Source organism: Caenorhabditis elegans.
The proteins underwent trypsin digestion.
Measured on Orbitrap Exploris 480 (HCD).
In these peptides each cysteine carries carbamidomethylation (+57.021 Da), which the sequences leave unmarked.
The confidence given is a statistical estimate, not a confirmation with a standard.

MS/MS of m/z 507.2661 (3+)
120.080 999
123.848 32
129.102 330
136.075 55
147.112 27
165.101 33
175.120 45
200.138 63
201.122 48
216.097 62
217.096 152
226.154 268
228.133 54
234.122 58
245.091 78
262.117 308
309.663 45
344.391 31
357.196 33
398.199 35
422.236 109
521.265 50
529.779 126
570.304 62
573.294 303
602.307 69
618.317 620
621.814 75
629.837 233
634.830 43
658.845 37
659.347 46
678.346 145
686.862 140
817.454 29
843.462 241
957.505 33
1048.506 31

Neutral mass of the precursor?
1518.776 Da; that is (m/z − 1.00728) times 3.

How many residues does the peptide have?
The peptide has 14 residues.

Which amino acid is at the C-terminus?
Arginine, R.

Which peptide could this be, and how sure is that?
FNLSTNPKPATSSR, 99%

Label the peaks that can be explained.
- 120.08: imm. F
- 175.12: y1+
- 200.14: int(NL-CO)
- 201.12: int(LS)
- 216.10: int(TN)
- 226.15: int(PK)
- 228.13: int(NL)
- 234.12: a2+
- 245.09: b2-NH3+
- 262.12: b2+
- 309.66: y6++
- 422.24: y8++
- 521.27: y5+
- 529.78: y10++
- 573.29: y11++
- 618.32: y6+
- 629.84: y12++
- 678.35: y13-NH3++
- 686.86: y13++
- 843.46: y8+
- 957.51: y9+

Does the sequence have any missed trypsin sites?
Missed sites: 0.